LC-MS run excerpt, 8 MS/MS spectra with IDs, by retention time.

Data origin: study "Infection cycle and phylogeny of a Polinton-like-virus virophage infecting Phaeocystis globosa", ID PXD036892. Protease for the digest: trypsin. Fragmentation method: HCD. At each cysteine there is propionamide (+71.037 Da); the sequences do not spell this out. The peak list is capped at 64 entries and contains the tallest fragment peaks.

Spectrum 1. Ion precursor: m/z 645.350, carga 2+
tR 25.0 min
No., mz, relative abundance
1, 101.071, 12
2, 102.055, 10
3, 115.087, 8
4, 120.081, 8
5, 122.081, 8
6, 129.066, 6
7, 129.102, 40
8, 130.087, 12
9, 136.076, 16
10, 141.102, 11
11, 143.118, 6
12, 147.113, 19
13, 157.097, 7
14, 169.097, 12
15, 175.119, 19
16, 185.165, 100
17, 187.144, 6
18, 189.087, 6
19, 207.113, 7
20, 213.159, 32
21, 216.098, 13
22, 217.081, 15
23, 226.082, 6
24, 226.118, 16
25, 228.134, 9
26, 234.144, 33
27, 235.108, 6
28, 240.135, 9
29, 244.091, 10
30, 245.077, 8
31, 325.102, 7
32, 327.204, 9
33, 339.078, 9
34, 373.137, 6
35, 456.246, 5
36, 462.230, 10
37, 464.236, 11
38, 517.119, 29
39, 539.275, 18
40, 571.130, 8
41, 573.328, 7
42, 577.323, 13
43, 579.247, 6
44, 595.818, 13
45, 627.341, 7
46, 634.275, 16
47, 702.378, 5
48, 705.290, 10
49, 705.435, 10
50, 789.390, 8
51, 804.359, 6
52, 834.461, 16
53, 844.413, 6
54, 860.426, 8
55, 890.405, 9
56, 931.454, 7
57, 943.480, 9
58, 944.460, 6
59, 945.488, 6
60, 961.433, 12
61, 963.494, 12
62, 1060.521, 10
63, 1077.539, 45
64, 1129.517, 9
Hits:
* VINEEKLTESK 99%
Modified residues: none
Chemical formula: C55H96N14O21
Intensity explained: 56%
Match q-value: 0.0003
Residues the ladder does not order: E5-K6, T8-E9
Interpreted peaks: {"102.055": "E immonium", "129.102": "y1-H2O", "130.087": "y1-NH3", "147.113": "y1", "185.165": "a2", "189.087": "ES-CO internal", "213.159": "b2", "216.098": "NE-CO internal", "217.081": "ES internal", "226.082": "NE-H2O internal", "228.134": "IN internal", "234.144": "y2", "244.091": "NE internal", "327.204": "b3", "373.137": "NEE internal", "456.246": "b4", "464.236": "y4", "539.275": "y9++", "577.323": "y5", "595.818": "y10++", "834.461": "y7", "945.488": "y8-H2O", "963.494": "y8", "1060.521": "y9-NH3", "1077.539": "y9"}

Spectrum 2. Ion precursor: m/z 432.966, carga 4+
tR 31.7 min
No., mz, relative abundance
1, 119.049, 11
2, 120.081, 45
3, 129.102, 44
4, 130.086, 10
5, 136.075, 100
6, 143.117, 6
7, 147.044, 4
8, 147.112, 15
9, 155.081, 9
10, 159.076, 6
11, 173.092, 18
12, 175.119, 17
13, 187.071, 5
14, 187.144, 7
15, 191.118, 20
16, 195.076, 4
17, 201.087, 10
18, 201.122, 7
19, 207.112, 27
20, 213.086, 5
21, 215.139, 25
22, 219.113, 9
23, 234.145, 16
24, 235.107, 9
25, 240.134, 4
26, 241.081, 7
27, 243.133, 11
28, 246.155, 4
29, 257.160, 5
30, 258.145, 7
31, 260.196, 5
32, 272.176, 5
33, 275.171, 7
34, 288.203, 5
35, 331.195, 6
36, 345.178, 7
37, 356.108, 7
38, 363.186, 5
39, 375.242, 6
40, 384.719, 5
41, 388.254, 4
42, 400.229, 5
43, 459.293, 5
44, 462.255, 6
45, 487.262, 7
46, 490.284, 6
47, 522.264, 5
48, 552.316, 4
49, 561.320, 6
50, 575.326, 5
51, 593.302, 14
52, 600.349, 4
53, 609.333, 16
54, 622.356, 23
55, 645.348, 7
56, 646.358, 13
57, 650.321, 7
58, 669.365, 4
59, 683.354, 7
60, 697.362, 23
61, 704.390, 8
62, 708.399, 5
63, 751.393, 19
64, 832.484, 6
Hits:
* YAEEDAAFKNKVESK 99%
Modified residues: none
Chemical formula: C76H117N19O27
Intensity explained: 46%
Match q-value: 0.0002
Residues the ladder does not order: Y1-A2, E4-D5, N10-K11
Interpreted peaks: {"120.081": "F immonium", "129.102": "y1-H2O", "130.086": "y1-NH3", "136.075": "Y immonium", "147.112": "y1", "173.092": "y3-H2O++", "207.112": "a2", "234.145": "y2", "235.107": "b2", "345.178": "y3-H2O", "363.186": "y3", "462.255": "y4", "490.284": "y8++", "552.316": "y10-H2O++", "561.320": "y10++", "683.354": "y12++", "704.390": "y6", "832.484": "y7"}

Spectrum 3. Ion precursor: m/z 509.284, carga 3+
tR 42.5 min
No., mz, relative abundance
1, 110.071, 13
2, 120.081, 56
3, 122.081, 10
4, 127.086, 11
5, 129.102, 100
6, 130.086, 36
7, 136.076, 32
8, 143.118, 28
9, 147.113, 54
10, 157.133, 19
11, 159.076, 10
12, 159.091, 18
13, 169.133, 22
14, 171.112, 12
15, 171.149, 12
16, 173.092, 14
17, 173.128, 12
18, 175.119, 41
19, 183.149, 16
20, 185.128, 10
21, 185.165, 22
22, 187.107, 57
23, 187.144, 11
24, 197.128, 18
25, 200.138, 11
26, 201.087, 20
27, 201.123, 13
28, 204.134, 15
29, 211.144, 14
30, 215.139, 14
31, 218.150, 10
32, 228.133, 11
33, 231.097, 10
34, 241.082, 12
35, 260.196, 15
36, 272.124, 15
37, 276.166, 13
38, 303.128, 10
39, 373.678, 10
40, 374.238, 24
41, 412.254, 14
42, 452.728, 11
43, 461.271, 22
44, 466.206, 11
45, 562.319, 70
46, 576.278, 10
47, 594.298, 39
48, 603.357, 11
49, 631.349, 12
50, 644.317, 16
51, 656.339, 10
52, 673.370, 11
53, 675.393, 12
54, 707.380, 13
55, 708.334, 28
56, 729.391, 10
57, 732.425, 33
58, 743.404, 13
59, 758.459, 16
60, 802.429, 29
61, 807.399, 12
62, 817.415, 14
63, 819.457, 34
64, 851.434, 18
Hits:
* KHGEAALSGITSNIK 99%
Modified residues: none
Chemical formula: C65H112N20O22
Intensity explained: 40%
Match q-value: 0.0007
Residues the ladder does not order: K1-A6
Interpreted peaks: {"110.071": "H immonium", "129.102": "y1-H2O", "130.086": "y1-NH3", "147.113": "y1", "260.196": "y2", "272.124": "EAA internal", "303.128": "TSN internal", "374.238": "y3", "461.271": "y4", "562.319": "y5", "594.298": "b6", "707.380": "b7", "732.425": "y7", "802.429": "y8-NH3", "819.457": "y8", "851.434": "b9"}

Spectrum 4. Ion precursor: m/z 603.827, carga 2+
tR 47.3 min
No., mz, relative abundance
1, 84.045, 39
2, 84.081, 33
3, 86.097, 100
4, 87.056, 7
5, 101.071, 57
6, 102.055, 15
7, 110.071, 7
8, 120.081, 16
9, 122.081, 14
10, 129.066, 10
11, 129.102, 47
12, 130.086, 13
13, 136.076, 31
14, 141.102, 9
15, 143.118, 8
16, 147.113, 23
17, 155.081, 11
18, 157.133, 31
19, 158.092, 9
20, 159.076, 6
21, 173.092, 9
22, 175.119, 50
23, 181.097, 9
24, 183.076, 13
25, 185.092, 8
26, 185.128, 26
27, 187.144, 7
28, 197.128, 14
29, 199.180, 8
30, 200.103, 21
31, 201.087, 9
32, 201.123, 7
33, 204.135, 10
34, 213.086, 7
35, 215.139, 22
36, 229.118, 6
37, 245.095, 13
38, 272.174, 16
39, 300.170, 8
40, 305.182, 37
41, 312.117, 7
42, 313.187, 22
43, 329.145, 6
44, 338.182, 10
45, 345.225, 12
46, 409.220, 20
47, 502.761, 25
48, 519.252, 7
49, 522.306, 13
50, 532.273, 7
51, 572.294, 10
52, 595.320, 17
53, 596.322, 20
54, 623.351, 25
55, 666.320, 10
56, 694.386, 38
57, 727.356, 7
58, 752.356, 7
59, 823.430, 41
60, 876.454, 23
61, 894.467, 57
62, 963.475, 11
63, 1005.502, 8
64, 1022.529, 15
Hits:
* LAQAEATLAYR 99%
Modified residues: none
Chemical formula: C53H87N15O17
Intensity explained: 65%
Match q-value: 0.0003
Residues the ladder does not order: L1-A2
Interpreted peaks: {"84.045": "E-H2O immonium", "86.097": "L/I immonium", "101.071": "Q immonium", "102.055": "E immonium", "136.076": "Y immonium", "155.081": "AT-H2O internal", "157.133": "a2", "158.092": "y1-NH3", "173.092": "AT internal", "175.119": "y1", "183.076": "AE-H2O internal", "185.128": "b2", "187.144": "TL-CO internal", "197.128": "TL-H2O internal", "200.103": "AQ internal", "201.087": "AE internal", "215.139": "TL internal", "313.187": "b3", "329.145": "QAE internal", "338.182": "y2", "409.220": "y3", "502.761": "y9-H2O++", "522.306": "y4", "595.320": "p-NH3++", "623.351": "y5", "694.386": "y6", "823.430": "y7", "876.454": "y8-H2O", "894.467": "y8", "1005.502": "y9-NH3", "1022.529": "y9"}

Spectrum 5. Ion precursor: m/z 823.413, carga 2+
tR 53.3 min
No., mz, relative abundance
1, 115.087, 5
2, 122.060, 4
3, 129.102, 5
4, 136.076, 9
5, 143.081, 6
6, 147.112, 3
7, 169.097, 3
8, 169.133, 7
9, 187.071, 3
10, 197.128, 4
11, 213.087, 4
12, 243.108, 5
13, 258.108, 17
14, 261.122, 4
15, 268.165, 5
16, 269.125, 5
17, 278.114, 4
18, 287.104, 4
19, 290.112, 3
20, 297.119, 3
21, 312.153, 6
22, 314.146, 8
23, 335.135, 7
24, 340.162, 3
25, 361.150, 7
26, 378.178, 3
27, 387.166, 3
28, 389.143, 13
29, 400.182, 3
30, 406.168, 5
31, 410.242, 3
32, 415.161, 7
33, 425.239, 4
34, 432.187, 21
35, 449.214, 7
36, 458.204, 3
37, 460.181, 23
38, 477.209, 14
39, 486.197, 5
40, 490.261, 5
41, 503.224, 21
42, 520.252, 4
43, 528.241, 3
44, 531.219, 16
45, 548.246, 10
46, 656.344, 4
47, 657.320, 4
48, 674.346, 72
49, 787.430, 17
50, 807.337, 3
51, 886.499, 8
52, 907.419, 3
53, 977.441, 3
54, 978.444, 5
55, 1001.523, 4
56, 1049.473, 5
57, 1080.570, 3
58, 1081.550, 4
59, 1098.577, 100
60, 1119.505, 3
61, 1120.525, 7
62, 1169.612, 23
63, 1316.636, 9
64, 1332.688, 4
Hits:
* AAGNYAPDVLPSSQQK 99%
Modified residues: none
Chemical formula: C71H112N20O25
Intensity explained: 68%
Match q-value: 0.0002
Residues the ladder does not order: G3-N4, P11-S12, S13-Q15
Interpreted peaks: {"115.087": "a2", "129.102": "y1-H2O", "136.076": "Y immonium", "143.081": "b2", "147.112": "y1", "169.097": "AP internal", "213.087": "PD internal", "243.108": "AGN internal", "278.114": "NY internal", "297.119": "b4-NH3", "312.153": "PDV internal", "314.146": "b4", "335.135": "GNY internal", "400.182": "PSSQ internal", "406.168": "AGNY internal", "425.239": "PDVL internal", "449.214": "a5", "460.181": "b5-NH3", "477.209": "b5", "490.261": "y4", "520.252": "a6", "528.241": "PSSQQ internal", "531.219": "b6-NH3", "548.246": "b6", "657.320": "y6-NH3", "674.346": "y6", "787.430": "y7", "886.499": "y8", "1001.523": "y9", "1080.570": "y10-H2O", "1081.550": "y10-NH3", "1098.577": "y10", "1169.612": "y11", "1332.688": "y12"}

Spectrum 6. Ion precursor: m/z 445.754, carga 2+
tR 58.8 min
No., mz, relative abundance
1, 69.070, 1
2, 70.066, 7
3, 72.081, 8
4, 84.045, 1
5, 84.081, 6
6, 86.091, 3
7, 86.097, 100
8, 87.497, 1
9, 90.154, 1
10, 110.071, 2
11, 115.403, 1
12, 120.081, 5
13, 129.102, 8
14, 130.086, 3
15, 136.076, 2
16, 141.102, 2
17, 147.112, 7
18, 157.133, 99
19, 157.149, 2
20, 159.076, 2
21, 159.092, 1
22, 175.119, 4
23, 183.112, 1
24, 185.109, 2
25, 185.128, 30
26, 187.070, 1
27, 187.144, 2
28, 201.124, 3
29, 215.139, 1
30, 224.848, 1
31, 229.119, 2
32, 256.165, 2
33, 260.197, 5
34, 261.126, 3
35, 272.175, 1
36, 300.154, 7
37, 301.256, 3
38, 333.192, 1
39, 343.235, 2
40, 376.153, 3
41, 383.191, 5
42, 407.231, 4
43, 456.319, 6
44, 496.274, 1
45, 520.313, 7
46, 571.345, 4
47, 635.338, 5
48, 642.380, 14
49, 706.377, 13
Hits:
* ALADLM[Oxidation]IK 99%
Modified residues: oxidation on M6
Chemical formula: C39H71N9O12S
Intensity explained: 85%
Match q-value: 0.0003
Residues the ladder does not order: A1-L2
Interpreted peaks: {"84.081": "K-NH3 immonium", "86.097": "L/I immonium", "129.102": "y1-H2O", "130.086": "y1-NH3", "147.112": "y1", "157.133": "a2", "159.076": "AD-CO internal", "185.128": "b2", "187.070": "AD internal", "201.124": "DL-CO internal", "229.119": "DL internal", "256.165": "b3", "260.197": "y2", "261.126": "LM[Oxidation] internal", "300.154": "LAD internal", "343.235": "y3-CH4SO", "376.153": "DLM[Oxidation] internal", "407.231": "y3", "456.319": "y4-CH4SO", "520.313": "y4", "571.345": "y5-CH4SO", "635.338": "y5", "642.380": "y6-CH4SO", "706.377": "y6"}

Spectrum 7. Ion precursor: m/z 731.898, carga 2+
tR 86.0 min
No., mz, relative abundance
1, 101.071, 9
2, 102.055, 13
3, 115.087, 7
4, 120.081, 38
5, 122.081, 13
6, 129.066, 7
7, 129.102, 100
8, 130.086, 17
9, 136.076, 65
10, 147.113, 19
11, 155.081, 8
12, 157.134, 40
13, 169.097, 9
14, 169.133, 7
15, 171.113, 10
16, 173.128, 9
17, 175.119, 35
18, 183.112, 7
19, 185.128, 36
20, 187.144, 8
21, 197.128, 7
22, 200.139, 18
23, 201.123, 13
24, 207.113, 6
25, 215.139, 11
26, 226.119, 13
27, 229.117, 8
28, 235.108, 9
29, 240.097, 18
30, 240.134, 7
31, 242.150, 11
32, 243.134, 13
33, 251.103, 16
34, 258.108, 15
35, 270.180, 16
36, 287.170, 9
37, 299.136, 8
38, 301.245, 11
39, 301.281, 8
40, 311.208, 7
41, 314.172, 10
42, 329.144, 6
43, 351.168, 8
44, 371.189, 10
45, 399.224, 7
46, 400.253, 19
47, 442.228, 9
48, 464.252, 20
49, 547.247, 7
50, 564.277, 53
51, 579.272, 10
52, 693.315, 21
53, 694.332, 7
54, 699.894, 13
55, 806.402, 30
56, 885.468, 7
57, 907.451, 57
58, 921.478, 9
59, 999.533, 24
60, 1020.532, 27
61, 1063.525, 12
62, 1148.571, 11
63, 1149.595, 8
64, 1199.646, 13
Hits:
* KATVEEIIDLGM[Oxidation]K 90%
Modified residues: oxidation on M12
Chemical formula: C63H111N15O22S
Intensity explained: 28%
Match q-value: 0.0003
Residues the ladder does not order: K1-A2, T3-V4, E5-I8, G11-M12
Interpreted peaks: {"102.055": "E immonium", "129.102": "y1-H2O", "130.086": "y1-NH3", "147.113": "y1", "183.112": "b2-NH3", "200.139": "b2", "287.170": "y3-CH4SO", "351.168": "y3", "400.253": "b4", "464.252": "y4", "579.272": "y5", "699.894": "p-CH4SO++", "999.533": "b9", "1063.525": "y9", "1199.646": "y11-CH4SO"}

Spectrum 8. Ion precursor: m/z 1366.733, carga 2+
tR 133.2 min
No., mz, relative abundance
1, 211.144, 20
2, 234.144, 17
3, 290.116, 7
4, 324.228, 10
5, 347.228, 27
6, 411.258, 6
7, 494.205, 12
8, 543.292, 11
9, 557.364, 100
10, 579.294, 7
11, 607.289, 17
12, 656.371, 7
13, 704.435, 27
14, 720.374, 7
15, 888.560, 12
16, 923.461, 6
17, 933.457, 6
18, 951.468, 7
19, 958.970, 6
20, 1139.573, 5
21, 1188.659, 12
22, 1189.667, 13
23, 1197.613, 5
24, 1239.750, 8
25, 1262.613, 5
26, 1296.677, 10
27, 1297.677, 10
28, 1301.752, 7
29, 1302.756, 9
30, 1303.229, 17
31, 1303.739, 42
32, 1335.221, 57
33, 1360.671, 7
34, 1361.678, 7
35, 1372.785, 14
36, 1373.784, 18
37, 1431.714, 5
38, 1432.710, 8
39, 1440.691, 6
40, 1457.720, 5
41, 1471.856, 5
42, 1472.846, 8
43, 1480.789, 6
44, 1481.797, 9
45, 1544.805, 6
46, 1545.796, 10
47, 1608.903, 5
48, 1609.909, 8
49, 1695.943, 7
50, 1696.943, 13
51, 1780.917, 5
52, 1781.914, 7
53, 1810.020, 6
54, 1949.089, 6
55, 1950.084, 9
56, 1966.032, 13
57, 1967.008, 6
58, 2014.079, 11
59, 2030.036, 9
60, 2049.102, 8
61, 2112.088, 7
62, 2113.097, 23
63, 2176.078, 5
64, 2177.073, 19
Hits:
* AAM[Oxidation]FGIIGM[Oxidation]ISHVALGQDALFPIISK 99%
Modified residues: oxidation on M3 and oxidation on M9
Chemical formula: C125H202N30O34S2
Intensity explained: 62%
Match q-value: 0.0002
Residues the ladder does not order: A1-M3, F4-G5, G8-I10, G16-D18, A19-L20, P22-I23, S25-K26
Interpreted peaks: {"234.144": "y2", "290.116": "b3", "324.228": "PII internal", "347.228": "y3", "411.258": "PIIS internal", "494.205": "b5", "543.292": "b6-CH4SO", "557.364": "y5", "579.294": "a6", "607.289": "b6", "656.371": "b7-CH4SO", "704.435": "y6", "720.374": "b7", "888.560": "y8", "1188.659": "y11", "1189.667": "y11 iso1", "1197.613": "b12-CH4SO", "1296.677": "b13-CH4SO", "1297.677": "b13-CH4SO iso1", "1301.752": "y12", "1302.756": "y12 iso1", "1360.671": "b13", "1361.678": "b13 iso1", "1372.785": "y13", "1373.784": "y13 iso1", "1431.714": "b14", "1432.710": "b14 iso1", "1471.856": "y14", "1480.789": "b15-CH4SO", "1481.797": "b15-CH4SO iso1", "1544.805": "b15", "1545.796": "b15 iso1", "1608.903": "y15", "1609.909": "y15 iso1", "1695.943": "y16", "1696.943": "y16 iso1", "1949.089": "y19-CH4SO", "1950.084": "y19-CH4SO iso1", "2112.088": "b21-CH4SO", "2176.078": "b21"}